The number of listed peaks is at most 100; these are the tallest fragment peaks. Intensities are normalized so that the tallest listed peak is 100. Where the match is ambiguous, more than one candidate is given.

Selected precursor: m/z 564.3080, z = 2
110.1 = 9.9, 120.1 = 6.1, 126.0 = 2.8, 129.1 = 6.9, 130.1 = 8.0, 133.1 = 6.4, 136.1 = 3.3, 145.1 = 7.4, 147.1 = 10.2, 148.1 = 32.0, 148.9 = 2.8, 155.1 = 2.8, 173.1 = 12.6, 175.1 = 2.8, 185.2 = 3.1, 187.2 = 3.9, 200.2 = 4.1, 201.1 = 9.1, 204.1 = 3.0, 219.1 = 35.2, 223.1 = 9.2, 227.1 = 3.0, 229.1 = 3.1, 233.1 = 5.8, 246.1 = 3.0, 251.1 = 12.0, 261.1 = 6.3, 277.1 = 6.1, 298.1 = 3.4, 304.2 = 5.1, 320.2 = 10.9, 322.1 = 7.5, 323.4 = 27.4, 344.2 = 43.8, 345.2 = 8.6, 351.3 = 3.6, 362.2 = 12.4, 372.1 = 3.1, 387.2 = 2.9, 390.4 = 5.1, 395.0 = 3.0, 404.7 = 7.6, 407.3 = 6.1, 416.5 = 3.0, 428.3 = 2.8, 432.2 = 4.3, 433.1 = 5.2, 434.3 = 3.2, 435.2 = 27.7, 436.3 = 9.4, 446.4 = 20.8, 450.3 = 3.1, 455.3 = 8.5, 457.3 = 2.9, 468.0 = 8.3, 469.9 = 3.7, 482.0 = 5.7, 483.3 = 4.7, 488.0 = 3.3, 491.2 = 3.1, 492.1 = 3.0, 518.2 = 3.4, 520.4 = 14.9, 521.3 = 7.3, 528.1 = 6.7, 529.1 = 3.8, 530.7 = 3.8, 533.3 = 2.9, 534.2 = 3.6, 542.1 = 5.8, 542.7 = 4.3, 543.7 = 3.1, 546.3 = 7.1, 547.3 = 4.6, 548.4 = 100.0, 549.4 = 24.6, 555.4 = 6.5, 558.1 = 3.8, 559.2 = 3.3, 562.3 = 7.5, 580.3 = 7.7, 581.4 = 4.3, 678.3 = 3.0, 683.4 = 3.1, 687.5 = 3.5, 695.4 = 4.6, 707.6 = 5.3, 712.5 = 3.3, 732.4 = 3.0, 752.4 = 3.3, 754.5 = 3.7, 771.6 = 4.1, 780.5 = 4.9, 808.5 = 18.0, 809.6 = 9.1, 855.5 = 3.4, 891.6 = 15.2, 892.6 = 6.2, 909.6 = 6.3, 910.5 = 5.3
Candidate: HIALLPYTAE
Probability: 99%
Mods: none; Monoisotopic mass: 1126.6023 Da; Precursor error: -0.7 ppm; Share of listed intensity explained: 49%; Bonds covered: 8 of 9; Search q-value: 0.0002; Neutral mass: 1126.601 Da; Order not shown by the fragments: H1-I2
Fragment ions: 548.4 -> b5, 219.1 -> y2, 148.1 -> y1, 435.2 -> b4, 323.4 -> b6 2+, 549.4 -> b5 13C, 808.5 -> b7, 520.4 -> a5, 251.1 -> b2, 320.2 -> y3, 436.3 -> b4 13C, 223.1 -> a2, 809.6 -> b7 13C, 201.1 -> y2-H2O, 455.3 -> b8 2+, 130.1 -> y1-H2O, 580.3 -> y5, 562.3 -> y5-H2O, 322.1 -> b3, 909.6 -> b8, 407.3 -> a4, 233.1 -> b2-H2O, 304.2 -> b3-H2O, 136.1 -> imm. Y

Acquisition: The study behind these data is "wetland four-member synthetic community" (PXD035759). Experimental condition: organism: Ruminiclostridium cellulolyticum + Desulfovibrio vulgaris + Methanospirillum hungatei + Methanosaeta concilii; strain: H10 + Hildenborough + JF-1 + GP6; material: cells (quad-culture cell pellet); medium: modified VM medium with 10 g/L cellulose. Digestion protease: trypsin. The fragmentation method was HCD, and the measurements were made on LTQ Orbitrap Elite. Fragment tolerance: 0.5 m/z.